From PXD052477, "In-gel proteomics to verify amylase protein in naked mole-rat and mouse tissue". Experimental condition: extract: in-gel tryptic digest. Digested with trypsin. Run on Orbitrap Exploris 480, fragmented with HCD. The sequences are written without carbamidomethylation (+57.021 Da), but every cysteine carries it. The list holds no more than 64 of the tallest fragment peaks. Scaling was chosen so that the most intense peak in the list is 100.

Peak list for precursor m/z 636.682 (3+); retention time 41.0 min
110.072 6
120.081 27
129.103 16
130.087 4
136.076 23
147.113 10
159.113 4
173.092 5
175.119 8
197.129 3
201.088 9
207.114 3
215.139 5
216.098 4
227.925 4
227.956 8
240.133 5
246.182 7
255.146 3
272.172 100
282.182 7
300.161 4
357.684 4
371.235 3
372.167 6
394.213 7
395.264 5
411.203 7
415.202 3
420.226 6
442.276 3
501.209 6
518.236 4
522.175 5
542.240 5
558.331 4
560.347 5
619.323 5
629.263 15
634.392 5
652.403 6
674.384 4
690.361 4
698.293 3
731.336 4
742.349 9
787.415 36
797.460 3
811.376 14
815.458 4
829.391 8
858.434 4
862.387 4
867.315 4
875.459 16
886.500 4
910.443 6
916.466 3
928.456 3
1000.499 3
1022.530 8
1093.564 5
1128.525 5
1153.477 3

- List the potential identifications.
  - EKPLALYAFSNNSQVVK | secure, 99%

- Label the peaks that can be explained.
  120.08 F immonium | 136.08 Y immonium | 129.10 y1-H2O | 875.46 y8 | 147.11 y1 | 1022.53 y9 | 246.18 y2 | 282.18 PLA internal | 652.40 b6 | 395.26 PLAL internal | 560.35 y5 | 1093.56 y10 | 634.39 b6-H2O | 240.13 b2-H2O | 674.38 y6 | 558.33 PLALY internal | 858.43 y8-NH3 | 130.09 y1-NH3 | 886.50 b8 | 797.46 b7-H2O